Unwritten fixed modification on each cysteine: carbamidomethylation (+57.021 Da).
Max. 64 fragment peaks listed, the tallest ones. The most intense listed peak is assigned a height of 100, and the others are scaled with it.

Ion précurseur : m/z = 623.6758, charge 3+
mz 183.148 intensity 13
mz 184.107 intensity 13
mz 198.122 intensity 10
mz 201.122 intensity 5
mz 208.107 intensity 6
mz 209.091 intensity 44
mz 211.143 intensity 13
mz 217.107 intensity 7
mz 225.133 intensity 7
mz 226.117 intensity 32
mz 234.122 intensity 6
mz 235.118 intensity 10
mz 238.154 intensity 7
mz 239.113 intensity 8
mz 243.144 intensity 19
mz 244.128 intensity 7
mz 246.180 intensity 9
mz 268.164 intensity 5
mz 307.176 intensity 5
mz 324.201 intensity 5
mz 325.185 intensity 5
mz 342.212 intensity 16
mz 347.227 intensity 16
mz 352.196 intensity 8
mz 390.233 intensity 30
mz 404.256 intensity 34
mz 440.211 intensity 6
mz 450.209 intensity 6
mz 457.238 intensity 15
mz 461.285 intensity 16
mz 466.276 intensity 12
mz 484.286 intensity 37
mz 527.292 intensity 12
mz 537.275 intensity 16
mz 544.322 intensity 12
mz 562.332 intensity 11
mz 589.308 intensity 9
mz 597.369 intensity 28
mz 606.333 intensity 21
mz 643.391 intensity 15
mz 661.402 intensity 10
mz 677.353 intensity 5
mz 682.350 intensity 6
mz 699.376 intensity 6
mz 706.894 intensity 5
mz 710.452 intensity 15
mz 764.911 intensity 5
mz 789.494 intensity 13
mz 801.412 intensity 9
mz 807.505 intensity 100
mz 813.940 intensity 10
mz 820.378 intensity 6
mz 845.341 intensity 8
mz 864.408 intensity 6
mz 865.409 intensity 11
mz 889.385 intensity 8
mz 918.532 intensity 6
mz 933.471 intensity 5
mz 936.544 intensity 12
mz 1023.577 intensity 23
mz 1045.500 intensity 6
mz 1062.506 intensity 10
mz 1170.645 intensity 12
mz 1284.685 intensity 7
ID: NKVDKNFSEPLIHTVK [0.99]
Modifications: none | Backbone bonds with an ion: 13 of 15 | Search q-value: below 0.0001 | Source protein: Two component transcriptional regulator, winged helix family (Fjoh_3918, A5FCZ9) | Position in protein: 202-217 | Protein's organism: Flavobacterium johnsoniae | Observed mass: 1868.006 Da | Order not shown by the fragments: N1-K2, V15-K16
Interpreted peaks: 807.505 y7 | 484.286 y4 | 404.256 y7(2+) | 226.117 b2-NH3 | 597.369 y5 | 1023.577 y9 | 243.144 b2 | 347.227 y3 | 461.285 internal PLIH | 342.212 b3 | 710.452 y6 | 457.238 b4 | 211.143 internal PL | 183.148 internal PL-CO | 789.494 y7-H2O | 466.276 y4-H2O | 936.544 y8 | 1170.645 y10 | 562.332 internal PLIHT | 1062.506 b9 | 661.402 internal PLIHTV | 813.940 y14(2+) | 246.180 y2 | 352.196 internal IHT | 239.113 internal HT | 244.128 internal DK | 1284.685 y11 | 225.133 b2-H2O | 440.211 b4-NH3 | 682.350 b6-NH3 | 918.532 y8-H2O | 699.376 b6 | 706.894 y12(2+) | 324.201 b3-H2O | 325.185 b3-NH3 | 933.471 b8 | 201.122 internal TV

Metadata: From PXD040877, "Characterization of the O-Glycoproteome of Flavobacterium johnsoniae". The sample was sourced from Flavobacterium johnsoniae UW101. Experimental condition: strain: UW101; material: soluble fraction; extract: SDS-PAGE gel bands, trypsin digest. The digest was prepared with trypsin. Instrument | Orbitrap Fusion Lumos.